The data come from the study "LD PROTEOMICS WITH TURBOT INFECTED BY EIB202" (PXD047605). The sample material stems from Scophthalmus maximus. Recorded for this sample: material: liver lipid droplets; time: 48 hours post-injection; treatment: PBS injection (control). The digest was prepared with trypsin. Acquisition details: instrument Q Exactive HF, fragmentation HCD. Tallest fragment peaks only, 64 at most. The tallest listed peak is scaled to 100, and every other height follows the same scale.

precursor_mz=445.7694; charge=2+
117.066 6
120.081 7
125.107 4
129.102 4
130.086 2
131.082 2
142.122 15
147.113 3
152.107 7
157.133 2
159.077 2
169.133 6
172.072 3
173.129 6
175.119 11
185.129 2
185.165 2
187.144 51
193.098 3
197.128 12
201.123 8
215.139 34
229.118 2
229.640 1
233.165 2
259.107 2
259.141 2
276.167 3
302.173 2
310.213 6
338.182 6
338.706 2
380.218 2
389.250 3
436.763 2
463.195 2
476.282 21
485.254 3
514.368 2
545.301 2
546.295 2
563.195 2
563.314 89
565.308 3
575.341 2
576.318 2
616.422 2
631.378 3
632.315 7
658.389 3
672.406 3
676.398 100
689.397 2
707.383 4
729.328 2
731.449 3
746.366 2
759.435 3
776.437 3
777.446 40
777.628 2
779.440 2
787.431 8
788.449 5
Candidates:
1. LTISSITR	very high
Mods: none; Elemental formula: C38H71N11O13; Calculated monoisotopic mass: 889.5233 Da; Mass error: +1.1 ppm; Intensity explained: 73%; Bond coverage: 7 of 7; Neutral mass: 889.524 Da; Residues the ladder does not order: none
Fragment ions: 175.119 (y1); 276.167 (y2); 389.250 (y3); 476.282 (y4); 563.314 (y5); 676.398 (y6); 338.706 (y6^2); 777.446 (y7); 215.139 (b2); 259.141 (y2-NH3); 229.640 (y4-H2O^2); 545.301 (y5-H2O); 658.389 (y6-H2O); 759.435 (y7-H2O); 380.218 (y7-H2O^2); 197.128 (b2-H2O); 310.213 (b3-H2O); 187.144 (a2); 436.763 (p-H2O^2); 173.129 (int IS-CO); 201.123 (int IS); 302.173 (int TIS)